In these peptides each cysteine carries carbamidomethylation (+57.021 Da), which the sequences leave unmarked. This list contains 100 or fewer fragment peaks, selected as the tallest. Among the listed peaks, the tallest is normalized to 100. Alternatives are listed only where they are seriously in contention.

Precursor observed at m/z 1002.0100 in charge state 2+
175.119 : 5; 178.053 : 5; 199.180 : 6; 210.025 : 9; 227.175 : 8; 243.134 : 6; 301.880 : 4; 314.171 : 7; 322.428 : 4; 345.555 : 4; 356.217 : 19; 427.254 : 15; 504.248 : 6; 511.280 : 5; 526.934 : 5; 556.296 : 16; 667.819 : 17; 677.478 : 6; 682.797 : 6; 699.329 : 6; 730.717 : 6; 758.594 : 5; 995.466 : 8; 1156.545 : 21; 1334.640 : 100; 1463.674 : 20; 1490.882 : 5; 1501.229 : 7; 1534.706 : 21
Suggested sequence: ILELAEPIEESFQGGSAGR [good, 90%]
Mods: none
Formula: C87H139N23O31
Intensity explained: 66%
Bonds covered: 7 of 18
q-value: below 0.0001
Protein: fumarate reductase (NADH) (CELE_F48E8.3, Q09567)
Residues whose order the peaks leave open: P7-Q13, G14-G18
Annotation: 1334.640 = y13, 1534.706 = y15, 1463.674 = y14, 356.217 = b3, 667.819 = y13^2+, 427.254 = int. LELA, 227.175 = b2, 314.171 = int. ELA, 243.134 = int. LE, 504.248 = y6, 199.180 = a2, 175.119 = y1

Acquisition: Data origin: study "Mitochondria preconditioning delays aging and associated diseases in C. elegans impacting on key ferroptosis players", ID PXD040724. The sample was obtained from Caenorhabditis elegans. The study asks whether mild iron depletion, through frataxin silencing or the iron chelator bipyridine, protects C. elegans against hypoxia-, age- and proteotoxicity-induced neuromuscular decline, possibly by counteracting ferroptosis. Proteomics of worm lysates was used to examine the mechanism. The sample: material: whole worms; extract: tryptic digest of worm lysate. Digestion of the proteins employed trypsin. The peptides were measured on Q Exactive.